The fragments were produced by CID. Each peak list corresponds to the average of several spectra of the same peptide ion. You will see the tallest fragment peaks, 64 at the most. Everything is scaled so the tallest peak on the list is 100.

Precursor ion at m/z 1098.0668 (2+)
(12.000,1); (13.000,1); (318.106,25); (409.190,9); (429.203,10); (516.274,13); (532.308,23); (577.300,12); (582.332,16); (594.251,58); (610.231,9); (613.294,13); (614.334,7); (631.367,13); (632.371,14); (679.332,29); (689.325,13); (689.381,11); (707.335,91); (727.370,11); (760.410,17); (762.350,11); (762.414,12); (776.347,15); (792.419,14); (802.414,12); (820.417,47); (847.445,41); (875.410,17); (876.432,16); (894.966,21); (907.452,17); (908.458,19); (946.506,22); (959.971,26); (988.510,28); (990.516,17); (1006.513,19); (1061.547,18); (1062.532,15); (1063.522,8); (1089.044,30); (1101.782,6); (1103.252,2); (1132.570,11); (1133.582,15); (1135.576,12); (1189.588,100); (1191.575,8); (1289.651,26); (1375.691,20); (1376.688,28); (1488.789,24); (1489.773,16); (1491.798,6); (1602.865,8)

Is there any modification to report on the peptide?
No reportable modification.

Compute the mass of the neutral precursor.
Result 2194.119 Da; calc: (m/z − 1.00728) × 2.

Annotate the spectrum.
532.308 -> y5, 631.367 -> y6 +V, 760.410 -> y7 +E, 847.445 -> y8 +S, 946.506 -> y9 +V, 1061.547 -> y10 +D, 1132.570 -> y11 +A, 1189.588 -> y12 +G, 1375.691 -> y14 +SV, 1488.789 -> y15 +L, 959.971 -> y19++, 594.251 -> b5, 707.335 -> b6 +I, 820.417 -> b7 +L, 907.452 -> b8 +S, 1006.513 -> b9 +V, 1063.522 -> b10 +G, 614.334 -> y6-NH3, 679.332 -> y14-H2O++, 792.419 -> y16-H2O++, 689.325 -> b6-H2O, 802.414 -> b7-H2O, 988.510 -> b9-H2O, 1089.044 -> precursor-H2O++, 318.106 -> int. MGE, 908.458 -> b8 isotope, 1133.582 -> y11 isotope, 1376.688 -> y14 isotope, 1489.773 -> y15 isotope

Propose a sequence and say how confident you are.
#1 YLMGEILSVGADVSEVEAGKK [0.99]

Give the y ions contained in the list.
y5, y6, y7, y8, y9, y10, y11, y12, y14, y15 and y19.

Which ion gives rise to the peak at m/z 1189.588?
The peak at m/z 1189.588 comes from y12, that is, the last 12 residues (GADVSEVEAGKK), charge 1+.